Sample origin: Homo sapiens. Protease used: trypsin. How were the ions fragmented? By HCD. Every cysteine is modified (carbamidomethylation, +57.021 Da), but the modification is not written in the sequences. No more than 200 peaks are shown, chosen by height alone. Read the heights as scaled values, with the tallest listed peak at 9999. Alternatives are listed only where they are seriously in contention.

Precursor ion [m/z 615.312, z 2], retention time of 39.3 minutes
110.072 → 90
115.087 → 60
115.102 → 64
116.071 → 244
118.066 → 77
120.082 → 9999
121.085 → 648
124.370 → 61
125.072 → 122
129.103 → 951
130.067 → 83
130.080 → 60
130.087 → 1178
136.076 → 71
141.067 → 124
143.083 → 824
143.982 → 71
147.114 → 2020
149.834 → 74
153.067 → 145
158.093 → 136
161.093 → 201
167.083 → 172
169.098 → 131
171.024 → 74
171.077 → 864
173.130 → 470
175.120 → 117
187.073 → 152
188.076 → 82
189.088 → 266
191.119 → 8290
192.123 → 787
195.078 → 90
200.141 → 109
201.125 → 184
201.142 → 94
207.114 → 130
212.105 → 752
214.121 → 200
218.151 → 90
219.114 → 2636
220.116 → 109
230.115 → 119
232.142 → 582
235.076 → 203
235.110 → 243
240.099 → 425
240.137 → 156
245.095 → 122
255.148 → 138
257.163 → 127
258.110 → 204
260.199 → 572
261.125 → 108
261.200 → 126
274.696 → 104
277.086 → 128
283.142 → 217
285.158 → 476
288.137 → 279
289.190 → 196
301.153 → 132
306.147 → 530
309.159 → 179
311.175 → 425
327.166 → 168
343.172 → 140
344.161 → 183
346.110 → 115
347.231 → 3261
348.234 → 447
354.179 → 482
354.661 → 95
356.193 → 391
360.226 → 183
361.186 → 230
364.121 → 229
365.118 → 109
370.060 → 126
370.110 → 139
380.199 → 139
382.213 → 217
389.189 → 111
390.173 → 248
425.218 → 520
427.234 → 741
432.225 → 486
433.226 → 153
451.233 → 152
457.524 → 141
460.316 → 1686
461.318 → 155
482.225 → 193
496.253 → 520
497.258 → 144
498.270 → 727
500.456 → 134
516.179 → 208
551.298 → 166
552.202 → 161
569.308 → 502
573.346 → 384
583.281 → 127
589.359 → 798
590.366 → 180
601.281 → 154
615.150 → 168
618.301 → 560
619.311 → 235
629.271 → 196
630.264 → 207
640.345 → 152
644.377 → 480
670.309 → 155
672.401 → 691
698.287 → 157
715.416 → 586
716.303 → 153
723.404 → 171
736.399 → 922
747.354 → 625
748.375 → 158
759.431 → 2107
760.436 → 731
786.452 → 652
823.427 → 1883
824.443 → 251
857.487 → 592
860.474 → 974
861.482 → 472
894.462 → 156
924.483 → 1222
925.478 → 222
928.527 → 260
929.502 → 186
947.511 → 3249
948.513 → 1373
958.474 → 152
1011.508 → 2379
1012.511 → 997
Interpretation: AFSTSM[+15.9949]EISIK - 99%
Formula: C53H88N12O19S | Calculated monoisotopic mass: 1228.6009 Da | Explained intensity: 71% | Cleavages seen: 9 of 10 | From protein: Acetyl-coenzyme A thioesterase (ACOT12, Q8WYK0) | Protein's organism: Homo sapiens | Precursor neutral mass: 1228.609 Da | Residues the ladder does not order: A1-F2
Ions assigned: 147.114: y1; 260.199: y2; 347.231: y3; 460.316: y4; 589.359: y5; 736.399: y6; 823.427: y7; 924.483: y8; 1011.508: y9; 219.114: b2; 306.147: b3; 129.103: y1-H2O; 130.087: y1-NH3; 672.401: y6-CH4SO; 759.431: y7-CH4SO; 860.474: y8-CH4SO; 947.511: y9-CH4SO; 288.137: b3-H2O; 389.189: b4-H2O; 191.119: a2; 161.093: ST-CO internal; 171.077: ST-H2O internal; 173.130: IS-CO internal; 189.088: ST internal; 201.125: IS internal; 207.114: FS-CO internal; 235.076: SM[+15.9949] internal; 235.110: FS internal; 277.086: M[+15.9949]E internal; 346.110: SM[+15.9949]E-H2O internal; 364.121: SM[+15.9949]E internal; 390.173: M[+15.9949]EI internal; 120.082: imm(F); 121.085: imm(F) M+1; 192.123: a2 M+1; 220.116: b2 M+1; 261.200: y2 M+1; 348.234: y3 M+1; 461.318: y4 M+1; 590.366: y5 M+1; 760.436: y7-CH4SO M+1; 861.482: y8-CH4SO M+1; 948.513: y9-CH4SO M+1; 1012.511: y9 M+1